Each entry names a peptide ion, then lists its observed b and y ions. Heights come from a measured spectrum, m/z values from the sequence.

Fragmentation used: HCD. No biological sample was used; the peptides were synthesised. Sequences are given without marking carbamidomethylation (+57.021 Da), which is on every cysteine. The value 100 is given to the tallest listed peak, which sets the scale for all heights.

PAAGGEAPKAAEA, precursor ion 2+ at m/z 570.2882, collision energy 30
[
pico 169.097 intens. 100.00 b2
pico 219.098 intens. 8.00 y2
pico 240.134 intens. 52.98 b3
pico 290.135 intens. 4.00 y3
pico 297.156 intens. 14.00 b4
pico 354.177 intens. 6.00 b5
pico 361.172 intens. 3.00 y4
pico 390.206 intens. 2.00 b9(2+)
pico 425.725 intens. 16.00 b10(2+)
pico 461.243 intens. 15.00 b11(2+)
pico 483.220 intens. 24.00 b6
pico 486.243 intens. 2.00 y11(2+)
pico 489.267 intens. 4.00 y5
pico 521.762 intens. 2.00 y12(2+)
pico 525.764 intens. 25.00 b12(2+)
pico 554.257 intens. 43.99 b7
pico 586.320 intens. 52.98 y6
pico 651.310 intens. 4.00 b8
pico 657.357 intens. 22.00 y7
pico 779.405 intens. 6.00 b9
pico 786.399 intens. 6.00 y8
pico 843.421 intens. 14.00 y9
pico 850.442 intens. 6.00 b10
pico 900.442 intens. 37.01 y10
pico 921.479 intens. 10.00 b11
pico 971.479 intens. 62.99 y11
pico 1042.516 intens. 25.00 y12
pico 1050.521 intens. 1.00 b12
]

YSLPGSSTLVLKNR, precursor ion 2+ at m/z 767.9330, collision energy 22
[
pico 251.103 intens. 4.00 b2
pico 289.162 intens. 2.00 y2
pico 364.187 intens. 1.00 b3
pico 417.257 intens. 3.00 y3
pico 530.341 intens. 4.00 y4
pico 586.343 intens. 100.00 y11(2+)
pico 629.409 intens. 2.00 y5
pico 642.885 intens. 18.01 y12(2+)
pico 686.401 intens. 3.00 y13(2+)
pico 742.493 intens. 2.00 y6
pico 843.541 intens. 2.00 y7
pico 930.573 intens. 2.00 y8
pico 1017.605 intens. 1.00 y9
pico 1074.627 intens. 2.00 y10
pico 1171.679 intens. 18.01 y11
]

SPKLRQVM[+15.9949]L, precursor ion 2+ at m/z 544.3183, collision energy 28
[
pico 132.102 intens. 3.00 y1
pico 185.092 intens. 20.00 b2
pico 279.137 intens. 28.00 y2
pico 313.187 intens. 12.00 b3
pico 355.719 intens. 2.00 b6(2+)
pico 378.206 intens. 4.00 y3
pico 405.253 intens. 22.00 b7(2+)
pico 426.271 intens. 13.00 b4
pico 452.276 intens. 77.98 y7(2+)
pico 478.771 intens. 100.00 b8(2+)
pico 500.802 intens. 54.98 y8(2+)
pico 506.264 intens. 1.00 y4
pico 582.372 intens. 8.00 b5
pico 662.365 intens. 27.00 y5
pico 710.431 intens. 8.00 b6
pico 775.449 intens. 45.00 y6
pico 809.499 intens. 38.99 b7
pico 903.544 intens. 34.01 y7
pico 956.535 intens. 3.00 b8
pico 1000.597 intens. 1.00 y8
]

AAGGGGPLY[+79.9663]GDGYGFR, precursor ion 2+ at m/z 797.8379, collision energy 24
[
pico 143.081 intens. 3.00 b2
pico 175.119 intens. 8.00 y1
pico 200.103 intens. 2.00 b3
pico 257.124 intens. 4.00 b4
pico 314.146 intens. 7.00 b5
pico 322.187 intens. 4.00 y2
pico 371.167 intens. 17.00 b6
pico 379.209 intens. 17.00 y3
pico 542.272 intens. 4.00 y4
pico 581.304 intens. 13.00 b8
pico 599.294 intens. 21.00 y5
pico 612.758 intens. 70.02 y10(2+)
pico 641.269 intens. 37.99 y11(2+)
pico 669.779 intens. 25.00 y12(2+)
pico 698.290 intens. 29.00 y13(2+)
pico 714.321 intens. 8.00 y6
pico 726.801 intens. 100.00 y14(2+)
pico 762.319 intens. 20.00 y15(2+)
pico 771.342 intens. 75.98 y7
pico 824.334 intens. 30.00 b9
pico 881.355 intens. 3.00 b10
pico 996.382 intens. 9.00 b11
pico 1014.372 intens. 34.01 y8
pico 1053.404 intens. 1.00 b12
pico 1127.456 intens. 4.00 y9
pico 1216.467 intens. 6.00 b13
pico 1224.509 intens. 38.99 y10
pico 1281.530 intens. 14.00 y11
pico 1338.551 intens. 8.00 y12
pico 1395.573 intens. 2.00 y13
pico 1420.557 intens. 3.00 b15
pico 1452.594 intens. 4.00 y14
]

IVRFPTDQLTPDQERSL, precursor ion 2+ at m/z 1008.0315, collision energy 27
[
pico 632.336 intens. 66.65 y5
pico 829.457 intens. 100.00 b7
pico 951.489 intens. 66.65 y16(2+)
pico 1186.606 intens. 83.35 y10
pico 1383.727 intens. 50.00 b12
]

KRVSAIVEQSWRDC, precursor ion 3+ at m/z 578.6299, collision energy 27
[
pico 179.048 intens. 20.00 y1
pico 271.674 intens. 2.00 b5(2+)
pico 285.203 intens. 2.00 b2
pico 294.075 intens. 13.00 y2
pico 318.632 intens. 2.00 y4(2+)
pico 328.216 intens. 31.01 b6(2+)
pico 362.148 intens. 9.00 y5(2+)
pico 377.750 intens. 42.99 b7(2+)
pico 426.177 intens. 12.00 y6(2+)
pico 442.272 intens. 42.99 b8(2+)
pico 450.177 intens. 24.00 y3
pico 471.304 intens. 2.00 b4
pico 490.698 intens. 9.00 y7(2+)
pico 506.301 intens. 33.01 b9(2+)
pico 540.232 intens. 8.00 y8(2+)
pico 542.341 intens. 11.00 b5
pico 549.817 intens. 18.01 b10(2+)
pico 636.256 intens. 48.00 y4
pico 642.857 intens. 2.00 b11(2+)
pico 655.425 intens. 66.02 b6
pico 720.907 intens. 16.00 b12(2+)
pico 723.288 intens. 100.00 y5
pico 754.493 intens. 48.00 b7
pico 778.421 intens. 14.00 b13(2+)
pico 851.346 intens. 66.02 y6
pico 883.536 intens. 25.00 b8
pico 980.389 intens. 56.98 y7
pico 1011.595 intens. 4.00 b9
pico 1079.458 intens. 10.00 y8
]

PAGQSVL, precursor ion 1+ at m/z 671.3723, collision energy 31
[
pico 169.097 intens. 28.00 b2
pico 226.119 intens. 21.00 b3
pico 354.177 intens. 100.00 b4
pico 441.209 intens. 35.01 b5
pico 540.278 intens. 16.00 b6
]

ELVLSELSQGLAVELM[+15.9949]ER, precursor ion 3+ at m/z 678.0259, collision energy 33
[
pico 175.119 intens. 36.06 y1
pico 243.134 intens. 32.79 b2
pico 304.162 intens. 6.56 y2
pico 342.202 intens. 36.06 b3
pico 432.218 intens. 6.56 y7(2+)
pico 451.197 intens. 18.03 y3
pico 455.286 intens. 6.56 b4
pico 564.281 intens. 57.37 y4
pico 671.361 intens. 21.31 b6
pico 693.324 intens. 100.00 y5
pico 784.445 intens. 18.03 b7
pico 792.392 intens. 75.39 y6
pico 863.429 intens. 95.07 y7
pico 976.513 intens. 18.03 y8
pico 1033.535 intens. 34.42 y9
pico 1056.557 intens. 34.42 b10
]

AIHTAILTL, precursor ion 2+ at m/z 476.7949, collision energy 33
[
pico 132.102 intens. 64.99 y1
pico 185.128 intens. 2.00 b2
pico 233.150 intens. 89.01 y2
pico 304.182 intens. 8.00 b6(2+)
pico 322.187 intens. 32.01 b3
pico 411.248 intens. 2.00 b8(2+)
pico 423.235 intens. 47.00 b4
pico 494.272 intens. 91.02 b5
pico 607.356 intens. 100.00 b6
pico 631.403 intens. 1.00 y6
pico 720.440 intens. 26.00 b7
pico 821.488 intens. 3.00 b8
]

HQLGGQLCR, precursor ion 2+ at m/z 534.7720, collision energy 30
[
pico 175.119 intens. 7.00 y1
pico 266.125 intens. 54.00 b2
pico 335.150 intens. 5.00 y2
pico 379.209 intens. 7.00 b3
pico 448.234 intens. 6.00 y3
pico 466.243 intens. 5.00 y8(2+)
pico 576.292 intens. 2.00 y4
pico 621.310 intens. 3.00 b6
pico 633.314 intens. 5.00 y5
pico 690.335 intens. 43.99 y6
pico 803.419 intens. 100.00 y7
pico 931.478 intens. 35.01 y8
]

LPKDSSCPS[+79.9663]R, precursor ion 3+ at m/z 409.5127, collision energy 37
[
pico 175.119 intens. 100.00 y1
pico 211.144 intens. 22.00 b2
pico 220.089 intens. 54.00 y3(2+)
pico 628.330 intens. 23.00 b6
]

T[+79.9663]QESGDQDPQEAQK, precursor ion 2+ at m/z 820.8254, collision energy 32
[
pico 147.113 intens. 11.00 y1
pico 275.171 intens. 10.00 y2
pico 310.080 intens. 3.00 b2
pico 346.208 intens. 21.00 y3
pico 439.122 intens. 2.00 b3
pico 475.251 intens. 13.00 y4
pico 601.768 intens. 2.00 y11(2+)
pico 603.310 intens. 2.00 y5
pico 700.362 intens. 100.00 y6
pico 730.318 intens. 2.00 y13(2+)
pico 815.389 intens. 26.00 y7
pico 943.448 intens. 14.00 y8
pico 1058.475 intens. 12.00 y9
pico 1115.496 intens. 23.00 y10
pico 1202.528 intens. 66.02 y11
pico 1331.571 intens. 20.00 y12
pico 1459.630 intens. 2.00 y13
]

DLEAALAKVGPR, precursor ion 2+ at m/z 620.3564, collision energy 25
[
pico 175.119 intens. 8.00 y1
pico 229.118 intens. 54.00 b2
pico 272.172 intens. 16.00 y2
pico 329.193 intens. 60.01 y3
pico 358.161 intens. 49.00 b3
pico 370.742 intens. 5.00 y7(2+)
pico 406.261 intens. 24.00 y8(2+)
pico 428.262 intens. 47.00 y4
pico 429.198 intens. 43.99 b4
pico 441.780 intens. 62.99 y9(2+)
pico 500.235 intens. 64.99 b5
pico 506.301 intens. 85.01 y10(2+)
pico 556.357 intens. 60.01 y5
pico 562.843 intens. 38.99 y11(2+)
pico 613.319 intens. 40.99 b6
pico 627.394 intens. 100.00 y6
pico 684.356 intens. 25.00 b7
pico 740.478 intens. 74.02 y7
pico 811.515 intens. 58.98 y8
pico 812.451 intens. 2.00 b8
pico 882.552 intens. 54.00 y9
pico 911.520 intens. 27.00 b9
pico 968.541 intens. 7.00 b10
pico 1011.595 intens. 26.00 y10
]